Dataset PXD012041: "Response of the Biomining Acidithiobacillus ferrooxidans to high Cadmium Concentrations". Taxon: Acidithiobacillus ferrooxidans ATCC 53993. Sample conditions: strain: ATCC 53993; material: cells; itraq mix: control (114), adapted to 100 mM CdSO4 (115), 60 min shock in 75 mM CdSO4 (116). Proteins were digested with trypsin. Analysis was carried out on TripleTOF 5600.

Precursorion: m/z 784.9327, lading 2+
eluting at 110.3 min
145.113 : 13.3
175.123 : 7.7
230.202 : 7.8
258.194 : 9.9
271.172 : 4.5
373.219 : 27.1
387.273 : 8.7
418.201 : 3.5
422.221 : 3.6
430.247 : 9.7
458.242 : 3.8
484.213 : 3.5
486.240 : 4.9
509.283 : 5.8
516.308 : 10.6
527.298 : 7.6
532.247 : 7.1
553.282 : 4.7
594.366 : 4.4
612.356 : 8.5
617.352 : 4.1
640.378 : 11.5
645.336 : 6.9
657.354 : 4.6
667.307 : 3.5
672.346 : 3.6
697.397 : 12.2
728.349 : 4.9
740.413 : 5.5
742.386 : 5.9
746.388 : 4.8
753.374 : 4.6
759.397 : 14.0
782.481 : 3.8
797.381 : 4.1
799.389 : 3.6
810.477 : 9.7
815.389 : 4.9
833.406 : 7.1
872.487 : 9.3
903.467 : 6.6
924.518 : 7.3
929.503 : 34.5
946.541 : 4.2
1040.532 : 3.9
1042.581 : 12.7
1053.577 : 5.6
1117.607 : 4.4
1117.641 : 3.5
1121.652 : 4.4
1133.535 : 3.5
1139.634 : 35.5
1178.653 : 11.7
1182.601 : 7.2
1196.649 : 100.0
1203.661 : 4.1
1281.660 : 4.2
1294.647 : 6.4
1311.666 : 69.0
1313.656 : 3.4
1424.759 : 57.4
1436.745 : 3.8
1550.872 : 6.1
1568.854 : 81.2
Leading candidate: [+144.1021]-IDGPLGLNEEVLR (confidence 99%)
Formula: C66[13C]3H117N18[15N]O22
Calculated monoisotopic mass: 1567.8692 Da
Precursor error: -11.7 ppm
Bonds covered: 11 of 12
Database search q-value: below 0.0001
Protein match: Cobalamin biosynthesis protein CbiX (DN052_11865, A0A2W1K2S8)
Annotated peaks: 387.273 is y3+ | 516.308 is y4+ | 759.397 is y6+ | 872.487 is y7+ | 929.503 is y8+ | 1042.581 is y9+ | 1139.634 is y10+ | 1196.649 is y11+ | 1311.666 is y12+ | 258.194 is b1+ | 373.219 is b2+ | 430.247 is b3+ | 527.298 is b4+ | 640.378 is b5+ | 697.397 is b6+ | 810.477 is b7+ | 924.518 is b8+ | 1053.577 is b9+ | 1182.601 is b10+ | 1281.660 is b11+ | 271.172 is y2-NH3+ | 742.386 is y6-NH3+ | 1121.652 is y10-H2O+ | 1178.653 is y11-H2O+ | 1294.647 is y12-NH3+ | 509.283 is b4-H2O+ | 230.202 is a1+ | 782.481 is a7+